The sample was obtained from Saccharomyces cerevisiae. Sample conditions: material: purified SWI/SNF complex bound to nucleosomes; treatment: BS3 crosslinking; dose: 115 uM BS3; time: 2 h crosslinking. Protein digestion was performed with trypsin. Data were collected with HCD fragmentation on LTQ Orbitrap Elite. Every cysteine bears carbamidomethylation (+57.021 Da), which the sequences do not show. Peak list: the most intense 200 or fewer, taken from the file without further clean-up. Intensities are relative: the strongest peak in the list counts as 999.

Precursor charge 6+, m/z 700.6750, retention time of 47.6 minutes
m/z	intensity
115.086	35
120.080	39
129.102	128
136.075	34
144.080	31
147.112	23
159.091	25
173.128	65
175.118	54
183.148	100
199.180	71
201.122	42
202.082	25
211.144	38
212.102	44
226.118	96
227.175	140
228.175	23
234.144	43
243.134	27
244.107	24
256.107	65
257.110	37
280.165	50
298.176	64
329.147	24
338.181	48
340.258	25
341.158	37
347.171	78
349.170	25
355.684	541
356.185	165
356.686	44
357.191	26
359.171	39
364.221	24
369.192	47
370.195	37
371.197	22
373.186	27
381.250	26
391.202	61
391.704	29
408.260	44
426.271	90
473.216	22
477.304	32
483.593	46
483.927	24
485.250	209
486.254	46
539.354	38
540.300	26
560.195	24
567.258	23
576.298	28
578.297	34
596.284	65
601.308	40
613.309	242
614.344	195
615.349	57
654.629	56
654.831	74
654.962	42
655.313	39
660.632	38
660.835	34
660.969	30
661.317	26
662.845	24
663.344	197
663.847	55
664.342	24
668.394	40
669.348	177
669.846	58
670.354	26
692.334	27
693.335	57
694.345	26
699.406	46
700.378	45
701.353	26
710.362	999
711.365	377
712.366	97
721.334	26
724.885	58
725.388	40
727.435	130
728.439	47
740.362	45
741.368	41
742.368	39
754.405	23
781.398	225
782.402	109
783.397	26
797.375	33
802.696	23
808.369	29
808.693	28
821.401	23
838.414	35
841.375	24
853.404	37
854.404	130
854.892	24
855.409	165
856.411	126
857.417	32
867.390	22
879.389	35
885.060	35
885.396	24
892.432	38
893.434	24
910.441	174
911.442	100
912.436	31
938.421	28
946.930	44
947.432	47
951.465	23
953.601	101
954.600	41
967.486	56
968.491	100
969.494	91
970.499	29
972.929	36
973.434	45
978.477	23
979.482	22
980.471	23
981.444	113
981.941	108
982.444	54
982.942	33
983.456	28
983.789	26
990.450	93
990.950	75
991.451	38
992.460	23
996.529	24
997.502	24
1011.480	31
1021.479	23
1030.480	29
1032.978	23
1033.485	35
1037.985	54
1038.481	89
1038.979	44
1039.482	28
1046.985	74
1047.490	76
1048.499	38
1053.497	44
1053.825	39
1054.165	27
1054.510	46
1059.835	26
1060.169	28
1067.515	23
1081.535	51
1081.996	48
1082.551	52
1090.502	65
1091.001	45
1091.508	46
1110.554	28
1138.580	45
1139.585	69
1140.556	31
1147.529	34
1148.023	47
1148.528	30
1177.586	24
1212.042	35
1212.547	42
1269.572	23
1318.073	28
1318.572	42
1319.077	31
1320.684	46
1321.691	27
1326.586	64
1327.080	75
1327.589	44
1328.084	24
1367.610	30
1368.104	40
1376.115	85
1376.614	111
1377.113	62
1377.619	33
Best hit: NPFNKPNIETGENHN(deam)GQSISNENDVKPISIEAPQFYR
Chance of being right: 55%
Other possibilities: NPFNKPNIETGEN(deam)HNGQSISNENDVKPISIEAPQFYR (20%); NPFNKPN(deam)IETGENHNGQSISNENDVKPISIEAPQFYR (15%)
Species: Saccharomyces cerevisiae
Neutral mass: 4198.006 Da
Matched peaks for the first candidate: imm. F (120.080); imm. Y (136.075); internal SI-CO (173.128); y1 (175.118); internal PI-CO (183.148); internal SI (201.122); internal SN (202.082); internal PI (211.144); b2 (212.102); internal PQ (226.118); internal IE (243.134); internal PIS-H2O (280.165); internal PIS (298.176); internal NDV (329.147); y2 (338.181); b3-H2O (341.158); y5-NH3^2 (347.171); y5^2 (355.684); y5^2 13C (356.185); y5^2 13C2 (356.686); y5^2 13C3 (357.191); b3 (359.171); internal PQF (373.186); y6^2 (391.202); y6^2 13C (391.704); internal KPIS (426.271); b4 (473.216); y3 (485.250); y3 13C (486.254); internal PISIE (540.300); b10^2 (578.297); y4-NH3 (596.284); b5 (601.308); y4 (613.309); b18^3 (660.632); b18^3 13C (660.969); y5-NH3 (693.335); y5-NH3 13C (694.345); y5 (710.362); y5 13C (711.365); y5 13C2 (712.366); y6 (781.398); y6 13C (782.402); b22^3 (808.369); y7-H2O (892.432); y7-H2O 13C (893.434); y7 (910.441); y7 13C (911.442); b17-NH3^2 (938.421); b17^2 (946.930); b17^2 13C (947.432); b18-H2O^2 (981.444); b18-H2O^2 13C (981.941); b18-H2O^2 13C2 (982.444); b18-H2O^2 13C3 (982.942); b18^2 (990.450); b18^2 13C (990.950); b18^2 13C2 (991.451); b28^3 (1030.480); b19-H2O^2 (1037.985); b19-NH3^2 (1038.481); b19-NH3^2 13C (1038.979); b19-NH3^2 13C2 (1039.482); b19^2 (1046.985); b19^2 13C (1047.490); b20-NH3^2 (1081.996); b20^2 (1090.502); b20^2 13C (1091.001); b20^2 13C2 (1091.508); y9 (1110.554); b21^2 (1147.529); b21^2 13C (1148.023); b21^2 13C2 (1148.528); b22^2 (1212.042); b22^2 13C (1212.547); b24-NH3^2 (1318.073); b24-NH3^2 13C (1318.572); b24-NH3^2 13C2 (1319.077); y11 (1320.684); y11 13C (1321.691); b24^2 (1326.586); b24^2 13C (1327.080); b24^2 13C2 (1327.589); b24^2 13C3 (1328.084); b25-NH3^2 (1367.610); b25-NH3^2 13C (1368.104); b25^2 (1376.115); b25^2 13C (1376.614); b25^2 13C2 (1377.113); b25^2 13C3 (1377.619)